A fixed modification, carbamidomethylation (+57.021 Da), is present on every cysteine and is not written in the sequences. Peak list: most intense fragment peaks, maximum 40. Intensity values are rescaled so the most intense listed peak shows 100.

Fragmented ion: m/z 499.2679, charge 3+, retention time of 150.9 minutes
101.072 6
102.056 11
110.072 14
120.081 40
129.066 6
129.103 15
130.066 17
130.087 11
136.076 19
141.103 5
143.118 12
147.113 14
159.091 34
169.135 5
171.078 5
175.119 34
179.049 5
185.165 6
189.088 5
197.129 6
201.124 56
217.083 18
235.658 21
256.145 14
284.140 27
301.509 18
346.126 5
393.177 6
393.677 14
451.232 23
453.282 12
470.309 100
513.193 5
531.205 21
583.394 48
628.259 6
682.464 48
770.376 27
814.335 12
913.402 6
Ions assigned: 175.119 y1 +R | 470.309 y4 +PVV | 235.658 y4++ | 583.394 y5 +L | 682.464 y6 +V | 217.083 b2 +TD | 346.126 b3 +E | 531.205 b5 +GQ | 628.259 b6 +P | 814.335 b7 +W | 913.402 b8 +V | 453.282 y4-NH3 | 513.193 b5-H2O | 189.088 a2 | 169.135 int(PV-CO) | 197.129 int(PV) | 256.145 int(PW-CO) | 284.140 int(PW) | 101.072 immonium Q | 102.056 immonium E | 159.091 immonium W
Suggested sequence: TDEGQPWVLPVVR [0.99]
Elemental formula: C68H106N18O20
Theoretical neutral mass: 1494.7831 Da
Error: -0.8 ppm
Matched intensity: 59%
Backbone bonds with an ion: 8 of 12
Source protein: Aspartate aminotransferase, cytoplasmic (GOT1, P00504)
Organism: Gallus gallus
Order taken from the database: T1-D2, G4-Q5, P10-V12

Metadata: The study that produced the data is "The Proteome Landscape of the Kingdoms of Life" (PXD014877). Conditions of this sample: organism: Gallus gallus; fraction: high-pH fraction 7. Proteins were digested with trypsin. Acquisition details: instrument Q Exactive, fragmentation HCD.